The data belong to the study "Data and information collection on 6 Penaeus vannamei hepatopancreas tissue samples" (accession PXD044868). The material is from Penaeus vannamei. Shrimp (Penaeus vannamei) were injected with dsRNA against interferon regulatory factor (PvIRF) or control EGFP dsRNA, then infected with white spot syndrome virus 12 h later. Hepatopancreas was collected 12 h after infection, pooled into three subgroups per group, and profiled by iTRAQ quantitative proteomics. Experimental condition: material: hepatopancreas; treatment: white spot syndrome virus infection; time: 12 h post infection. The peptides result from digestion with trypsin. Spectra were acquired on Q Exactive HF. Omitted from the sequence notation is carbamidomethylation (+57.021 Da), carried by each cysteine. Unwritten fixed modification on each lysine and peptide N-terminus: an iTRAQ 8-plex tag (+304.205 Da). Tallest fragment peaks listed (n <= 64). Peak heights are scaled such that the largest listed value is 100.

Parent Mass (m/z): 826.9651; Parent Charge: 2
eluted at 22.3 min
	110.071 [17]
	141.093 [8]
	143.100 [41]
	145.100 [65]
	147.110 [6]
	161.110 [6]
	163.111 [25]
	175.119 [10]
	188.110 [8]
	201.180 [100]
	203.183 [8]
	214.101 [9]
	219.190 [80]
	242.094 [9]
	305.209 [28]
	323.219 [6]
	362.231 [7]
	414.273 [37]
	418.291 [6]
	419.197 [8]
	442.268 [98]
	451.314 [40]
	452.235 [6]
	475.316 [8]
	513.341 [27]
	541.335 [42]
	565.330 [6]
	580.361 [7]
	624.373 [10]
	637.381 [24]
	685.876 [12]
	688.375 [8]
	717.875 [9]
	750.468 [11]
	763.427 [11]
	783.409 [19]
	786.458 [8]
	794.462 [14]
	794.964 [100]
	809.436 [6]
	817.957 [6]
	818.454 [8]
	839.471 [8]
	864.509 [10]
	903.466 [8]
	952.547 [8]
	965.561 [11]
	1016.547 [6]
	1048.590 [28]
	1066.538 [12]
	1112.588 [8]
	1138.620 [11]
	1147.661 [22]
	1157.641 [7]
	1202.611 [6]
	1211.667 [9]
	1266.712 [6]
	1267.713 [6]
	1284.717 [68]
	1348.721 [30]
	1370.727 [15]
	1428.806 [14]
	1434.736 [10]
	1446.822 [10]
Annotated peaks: 794.964 prec-64^2 | 442.268 b1 | 541.335 b2 | 451.314 y1 | 414.273 a1 | 1048.590 y7-64 | 513.341 a2 | 637.381 y3 | 1147.661 y8-64 | 110.071 imm H | 965.561 y6 | 1138.620 b8-64 | 750.468 y4 | 864.509 y5 | 624.373 b3-64 | 1211.667 y8 | 1112.588 y7 | 903.466 b5 | 818.454 prec-17^2 | 688.375 b3 | 952.547 b6-64 | 839.471 b5-64 | 580.361 y2 | 452.235 b5^2 | 817.957 prec-18^2 | 1202.611 b8 | 1016.547 b6
Best hit: HVM[+15.9949]TNLGEK, probability 0.99
Modified residues: oxidation on M3; Formula: C57[13C]14H121N19[15N]2O21S; Precursor mass error: -1.2 ppm; Cleavages seen: 8 of 8; Measured neutral mass: 1651.916 Da